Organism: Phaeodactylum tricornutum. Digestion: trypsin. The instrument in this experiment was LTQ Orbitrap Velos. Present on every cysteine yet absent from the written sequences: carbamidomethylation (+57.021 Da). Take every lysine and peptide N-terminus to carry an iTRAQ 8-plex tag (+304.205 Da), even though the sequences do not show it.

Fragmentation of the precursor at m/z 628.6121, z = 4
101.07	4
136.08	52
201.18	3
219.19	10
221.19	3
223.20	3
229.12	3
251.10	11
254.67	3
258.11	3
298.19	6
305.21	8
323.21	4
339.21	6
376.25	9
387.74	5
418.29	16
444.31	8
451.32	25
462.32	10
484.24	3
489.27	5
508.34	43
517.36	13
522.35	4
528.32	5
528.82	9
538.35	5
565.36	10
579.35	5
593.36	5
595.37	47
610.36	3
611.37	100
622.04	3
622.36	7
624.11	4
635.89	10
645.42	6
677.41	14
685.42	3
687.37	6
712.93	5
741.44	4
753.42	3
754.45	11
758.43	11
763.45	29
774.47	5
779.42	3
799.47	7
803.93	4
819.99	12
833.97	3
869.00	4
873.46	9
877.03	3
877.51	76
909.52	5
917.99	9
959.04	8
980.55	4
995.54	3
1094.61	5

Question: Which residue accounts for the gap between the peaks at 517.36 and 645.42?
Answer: Subtraction gives 128.06, which matches the residue mass of glutamine (Q) (128.06).

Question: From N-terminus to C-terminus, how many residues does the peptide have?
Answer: 18 residues in total.

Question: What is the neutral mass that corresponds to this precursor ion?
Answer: The value is 2510.419 Da, the product of (m/z − 1.00728) and 4.

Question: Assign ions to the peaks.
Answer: 877.51: b14²⁺, 136.08: immonium Y, 595.37: y3, 508.34: y2, 763.45: b12²⁺, 451.32: y1, 418.29: b1, 517.36: b2, 819.99: b13²⁺, 754.45: b12-H2O²⁺, 758.43: y4, 251.10: int. YS, 635.89: b9²⁺, 873.46: y5, 305.21: tag ion, 959.04: b15²⁺, 298.19: y3²⁺, 645.42: b3, 579.35: b8²⁺, 712.93: b11²⁺, 774.47: b4, 869.00: b14-NH3²⁺, 101.07: immonium Q, 624.11: prec-H2O⁴⁺, 229.12: int. ID, 258.11: int. QE, 484.24: int. PGTID, 254.67: y2²⁺, 833.97: y13²⁺

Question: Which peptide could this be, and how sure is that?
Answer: LVQEAGVRLPGTIDYSGK [99%]